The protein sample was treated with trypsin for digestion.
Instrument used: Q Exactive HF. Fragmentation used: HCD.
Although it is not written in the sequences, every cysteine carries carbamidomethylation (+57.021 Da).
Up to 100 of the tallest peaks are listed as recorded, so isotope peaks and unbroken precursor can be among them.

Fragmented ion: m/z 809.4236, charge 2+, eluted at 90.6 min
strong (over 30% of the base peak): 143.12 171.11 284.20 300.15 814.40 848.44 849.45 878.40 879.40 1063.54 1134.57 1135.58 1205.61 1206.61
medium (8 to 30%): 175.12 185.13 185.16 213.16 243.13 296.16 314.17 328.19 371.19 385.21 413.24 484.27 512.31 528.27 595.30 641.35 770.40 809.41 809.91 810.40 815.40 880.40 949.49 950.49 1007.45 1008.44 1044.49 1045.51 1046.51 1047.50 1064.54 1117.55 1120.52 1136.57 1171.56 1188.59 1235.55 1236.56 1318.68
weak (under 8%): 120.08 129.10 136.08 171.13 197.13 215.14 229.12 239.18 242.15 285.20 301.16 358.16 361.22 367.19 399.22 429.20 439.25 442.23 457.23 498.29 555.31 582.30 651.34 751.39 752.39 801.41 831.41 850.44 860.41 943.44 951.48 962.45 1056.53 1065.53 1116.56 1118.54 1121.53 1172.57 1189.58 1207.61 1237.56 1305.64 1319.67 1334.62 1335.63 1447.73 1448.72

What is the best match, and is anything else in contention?
AVELAANTPGVCFIR
Match confidence: 0.99
Other possibilities: none found

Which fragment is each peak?
175.12 -> y1, 595.30 -> y4, 751.39 -> y6, 848.44 -> y7, 949.49 -> y8, 1063.54 -> y9, 1134.57 -> y10, 1205.61 -> y11, 1318.68 -> y12, 1447.73 -> y13, 171.11 -> b2, 300.15 -> b3, 413.24 -> b4, 484.27 -> b5, 555.31 -> b6, 770.40 -> b8, 831.41 -> y7-NH3, 1045.51 -> y9-H2O, 1046.51 -> y9-NH3, 1116.56 -> y10-H2O, 1117.55 -> y10-NH3, 1188.59 -> y11-NH3, 651.34 -> b7-H2O, 752.39 -> b8-H2O, 143.12 -> a2, 185.13 -> int(LA), 215.14 -> int(EL-CO), 229.12 -> int(VE), 243.13 -> int(EL), 296.16 -> int(ELA-H2O), 314.17 -> int(ELA), 385.21 -> int(ELAA), 120.08 -> F immonium, 301.16 -> b3 iso1, 849.45 -> y7 iso1, 950.49 -> y8 iso1, 1047.50 -> y9-NH3 iso1, 1064.54 -> y9 iso1, 1118.54 -> y10-NH3 iso1, 1135.58 -> y10 iso1, 1136.57 -> y10 iso2, 1206.61 -> y11 iso1, 1207.61 -> y11 iso2

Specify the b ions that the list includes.
b2, b3, b4, b5, b6 and b8.

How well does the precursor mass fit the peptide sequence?
Expected m/z 809.4245; deviation -1.1 ppm.